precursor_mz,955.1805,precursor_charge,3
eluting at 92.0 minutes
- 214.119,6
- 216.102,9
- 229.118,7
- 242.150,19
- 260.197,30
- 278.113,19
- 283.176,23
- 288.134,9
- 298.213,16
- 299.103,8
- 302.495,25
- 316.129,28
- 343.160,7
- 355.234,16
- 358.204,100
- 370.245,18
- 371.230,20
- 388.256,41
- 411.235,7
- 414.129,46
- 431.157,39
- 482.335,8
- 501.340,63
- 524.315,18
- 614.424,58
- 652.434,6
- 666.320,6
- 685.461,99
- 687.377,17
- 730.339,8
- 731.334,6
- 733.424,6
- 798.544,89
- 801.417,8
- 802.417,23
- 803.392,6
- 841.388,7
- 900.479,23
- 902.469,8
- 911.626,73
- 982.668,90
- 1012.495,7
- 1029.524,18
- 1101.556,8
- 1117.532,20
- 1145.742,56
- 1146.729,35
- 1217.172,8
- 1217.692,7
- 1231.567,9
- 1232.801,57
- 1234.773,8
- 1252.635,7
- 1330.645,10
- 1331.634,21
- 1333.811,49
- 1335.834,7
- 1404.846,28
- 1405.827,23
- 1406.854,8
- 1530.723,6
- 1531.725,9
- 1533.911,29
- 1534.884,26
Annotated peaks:
* 260.197 = y2
* 388.256 = y3
* 501.340 = y4
* 614.424 = y5
* 685.461 = y6
* 798.544 = y7
* 911.626 = y8
* 982.668 = y9
* 1333.811 = y12
* 1404.846 = y13
* 316.129 = b2
* 431.157 = b3
* 841.388 = b7
* 1117.532 = b9
* 1231.567 = b10
* 1330.645 = b11
* 730.339 = b12(2+)
* 1530.723 = b13
* 370.245 = y3-H2O
* 371.230 = y3-NH3
* 288.134 = a2
* 214.119 = int(NV)
* 229.118 = int(VE)
* 242.150 = int(QL)
* 278.113 = int(YN)
* 283.176 = int(PGK)
* 298.213 = int(ALL)
* 343.160 = int(NVE)
* 355.234 = int(LLQ)
* 411.235 = int(PGKQ)
* 1531.725 = b13 M+1
Hits: {"WEDPGKQLYNVEATSYALLALLQLK": 0.99}
Modified residues: none
Chemical formula: C133H207N31O39
Calculated mass: 2862.5167 Da
Order not shown by the fragments: W1-E2, P4-Q7, L8-Y9, T14-Y16, L24-K25

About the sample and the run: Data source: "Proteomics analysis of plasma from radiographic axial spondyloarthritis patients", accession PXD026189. Species sampled: Homo sapiens. The sample: material: depleted plasma; treatment: adalimumab; clinical group: axial spondyloarthritis, non-responder. Digest: trypsin. Measurements were performed with Q Exactive HF as the instrument.